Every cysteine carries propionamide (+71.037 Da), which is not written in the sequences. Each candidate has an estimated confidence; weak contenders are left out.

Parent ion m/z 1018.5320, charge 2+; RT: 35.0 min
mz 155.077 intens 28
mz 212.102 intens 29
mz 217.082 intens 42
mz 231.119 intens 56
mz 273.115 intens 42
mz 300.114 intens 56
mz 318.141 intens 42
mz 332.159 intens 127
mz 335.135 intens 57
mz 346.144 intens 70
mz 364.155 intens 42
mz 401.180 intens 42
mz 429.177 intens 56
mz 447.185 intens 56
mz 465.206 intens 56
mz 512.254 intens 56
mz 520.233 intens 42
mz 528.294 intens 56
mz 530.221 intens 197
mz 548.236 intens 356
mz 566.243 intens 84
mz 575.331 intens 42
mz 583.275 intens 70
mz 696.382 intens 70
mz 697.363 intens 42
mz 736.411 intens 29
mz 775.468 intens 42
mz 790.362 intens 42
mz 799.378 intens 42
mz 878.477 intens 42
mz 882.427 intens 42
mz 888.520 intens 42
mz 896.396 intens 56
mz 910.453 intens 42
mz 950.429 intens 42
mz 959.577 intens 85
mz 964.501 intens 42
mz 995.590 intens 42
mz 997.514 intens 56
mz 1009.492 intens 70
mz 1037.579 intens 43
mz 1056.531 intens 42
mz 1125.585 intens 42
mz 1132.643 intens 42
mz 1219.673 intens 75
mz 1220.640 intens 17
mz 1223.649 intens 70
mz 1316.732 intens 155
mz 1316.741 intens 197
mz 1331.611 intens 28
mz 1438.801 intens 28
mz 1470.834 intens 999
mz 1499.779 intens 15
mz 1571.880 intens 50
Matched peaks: y14+ = 1470.834 | b5-H2O+ = 548.236 | y12+ = 1316.741 | int PYA = 332.159 | y9+ = 959.577 | b5+ = 566.243 | y11+ = 1219.673 | b3-H2O+ = 346.144 | b4-H2O+ = 447.185 | b4+ = 465.206 | y15+ = 1571.880 | b2+ = 217.082 | b3+ = 364.155 | y5+ = 575.331 | y7+ = 775.468 | b8-H2O+ = 799.378
Possible identities:
1. DTFTTPGPPYALTVVEVTK (0.99)
PTMs: none; Backbone bonds with an ion: 9 of 18; From protein: Titin (A0A8P4FY84); Residues: 6911-6929; Organism: Dicentrarchus labrax; Order not fixed by the main ion series: D1-T2, P6-G7, P9-Y10, A11-L12, T13-V14, V15-K19

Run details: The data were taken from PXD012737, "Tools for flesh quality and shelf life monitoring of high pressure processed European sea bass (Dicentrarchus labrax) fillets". Derived from Dicentrarchus labrax. Sample details: run type: pooled QC. Cleavage enzyme: trypsin. Spectrometer: TripleTOF 5600.